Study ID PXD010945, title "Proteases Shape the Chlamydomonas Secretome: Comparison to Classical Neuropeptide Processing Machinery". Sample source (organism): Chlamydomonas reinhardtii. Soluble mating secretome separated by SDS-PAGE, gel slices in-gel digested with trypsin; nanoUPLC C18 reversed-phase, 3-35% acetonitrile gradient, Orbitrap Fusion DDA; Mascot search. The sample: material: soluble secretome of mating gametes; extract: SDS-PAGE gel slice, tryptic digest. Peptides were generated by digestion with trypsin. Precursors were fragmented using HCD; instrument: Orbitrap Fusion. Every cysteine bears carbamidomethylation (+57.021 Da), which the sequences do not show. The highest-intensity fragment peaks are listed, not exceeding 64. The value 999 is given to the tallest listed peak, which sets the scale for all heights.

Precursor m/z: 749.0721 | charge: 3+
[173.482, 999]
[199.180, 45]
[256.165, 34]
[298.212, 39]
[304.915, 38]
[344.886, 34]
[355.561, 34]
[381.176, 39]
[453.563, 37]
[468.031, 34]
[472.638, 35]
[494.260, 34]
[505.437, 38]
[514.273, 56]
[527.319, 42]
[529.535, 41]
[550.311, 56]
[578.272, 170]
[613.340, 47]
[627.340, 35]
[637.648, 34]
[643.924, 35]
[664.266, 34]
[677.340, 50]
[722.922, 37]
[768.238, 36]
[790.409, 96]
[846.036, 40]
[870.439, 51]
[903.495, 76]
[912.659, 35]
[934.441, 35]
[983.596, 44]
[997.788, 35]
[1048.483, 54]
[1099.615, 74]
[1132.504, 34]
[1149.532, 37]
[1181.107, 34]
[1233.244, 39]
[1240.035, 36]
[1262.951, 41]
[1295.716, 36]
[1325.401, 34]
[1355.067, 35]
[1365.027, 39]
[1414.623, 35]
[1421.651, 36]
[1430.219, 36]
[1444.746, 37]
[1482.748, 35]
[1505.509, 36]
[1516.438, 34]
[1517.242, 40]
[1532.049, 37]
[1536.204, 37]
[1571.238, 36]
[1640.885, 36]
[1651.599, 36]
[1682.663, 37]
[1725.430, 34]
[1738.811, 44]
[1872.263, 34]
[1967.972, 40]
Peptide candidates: {"ILAQTPLFVITNEQVGAM[Oxidation]GAR": "90%"}
Mods: oxidation on M18 | Chemical formula: C99H165N27O30S | Precursor error: +0.4 ppm | Matched intensity: 20% | Backbone bonds with an ion: 8 of 20 | Protein match: Uncharacterized protein (CHLRE_01g032700v5, A8HQP1) | Species: Chlamydomonas reinhardtii | Precursor neutral mass: 2244.194 Da
Fragment annotation:
578.27	y(6)
677.34	y(7)
934.44	y(9)
1048.48	y(10)
1149.53	y(11)
298.21	b(3)
527.32	b(5)
983.60	b(9)
514.27	y(6)-CH4SO
613.34	y(7)-CH4SO
870.44	y(9)-CH4SO
1132.50	y(11)-NH3
1444.75	y(14)-CH4SO
199.18	a(2)